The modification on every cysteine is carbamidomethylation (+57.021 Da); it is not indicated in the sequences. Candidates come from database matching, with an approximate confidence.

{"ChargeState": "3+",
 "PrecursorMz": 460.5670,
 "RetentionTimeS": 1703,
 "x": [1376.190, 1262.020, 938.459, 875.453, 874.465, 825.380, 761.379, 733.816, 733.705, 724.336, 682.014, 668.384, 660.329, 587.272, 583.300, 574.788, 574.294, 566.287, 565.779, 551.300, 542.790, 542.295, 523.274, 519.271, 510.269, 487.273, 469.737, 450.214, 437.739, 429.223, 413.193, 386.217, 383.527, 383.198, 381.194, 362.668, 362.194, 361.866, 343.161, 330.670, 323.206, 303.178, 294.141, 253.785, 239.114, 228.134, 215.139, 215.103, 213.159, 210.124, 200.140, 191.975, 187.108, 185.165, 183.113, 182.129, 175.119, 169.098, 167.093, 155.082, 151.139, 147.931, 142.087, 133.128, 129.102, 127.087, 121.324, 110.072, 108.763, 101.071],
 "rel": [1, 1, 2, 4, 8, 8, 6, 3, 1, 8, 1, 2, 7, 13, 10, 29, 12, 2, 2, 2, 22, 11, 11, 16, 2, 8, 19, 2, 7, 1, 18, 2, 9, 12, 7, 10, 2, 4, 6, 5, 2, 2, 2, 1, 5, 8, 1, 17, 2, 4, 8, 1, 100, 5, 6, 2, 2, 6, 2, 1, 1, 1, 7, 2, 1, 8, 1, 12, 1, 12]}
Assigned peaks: y1 +R at 175.12 | y2 +Q at 303.18 | y3 +M(ox) at 450.21 | y4 +H at 587.27 | y4^2 at 294.14 | y5 +H at 724.34 | y5^2 at 362.67 | y6 +T at 825.38 | y6^2 at 413.19 | y7 +I at 938.46 | y7^2 at 469.74 | y8^2 +V at 519.27 | y9^2 +Q at 583.30 | b2 +DV at 215.10 | b3 +Q at 343.16 | y3-CH4SO at 386.22 | y4-CH4SO at 523.27 | y5-CH4SO at 660.33 | y5-CH4SO^2 at 330.67 | y6-CH4SO at 761.38 | y6-CH4SO^2 at 381.19 | y7-CH4SO at 874.47 | y7-CH4SO^2 at 437.74 | y8-CH4SO^2 at 487.27 | y8-H2O^2 at 510.27 | y9-CH4SO^2 at 551.30 | y9-H2O^2 at 574.29 | y9-NH3^2 at 574.79 | a2 at 187.11 | int VI-CO at 185.17 | int VQ-CO at 200.14 | int VI at 213.16 | int IT at 215.14 | int VQ at 228.13 | int TH at 239.11 | immonium Q at 101.07 | immonium H at 110.07
Best match: DVQVITHHM(ox)QR
P(correct): 99%
Mass error: +1.2 ppm; Matched intensity: 76%; Backbone bonds with an ion: 9 of 10; Source protein: Actin-related protein 3 (ACTR3, P61158); Order not shown by the fragments: D1-V2

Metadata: Sample from Homo sapiens. Lysis, acetone precipitation, two-step trypsin digestion; some samples high-pH fractionated; nano-LC (100 cm column, 3 h gradient) on Orbitrap, data-dependent HCD; MaxQuant SILAC (13C6 Arg/Lys) quantification. Conditions of this sample: strain: HCA2-hTert; material: primary fibroblasts; genotype: wild type; treatment: heavy SILAC labeling (13C6 Arg, 13C6 Lys); time: 4 days of labeling; medium: SILAC MEM with 15% dialyzed FBS; setting: confluent quiescent culture; fraction: 4. Note that fragmentation was by HCD.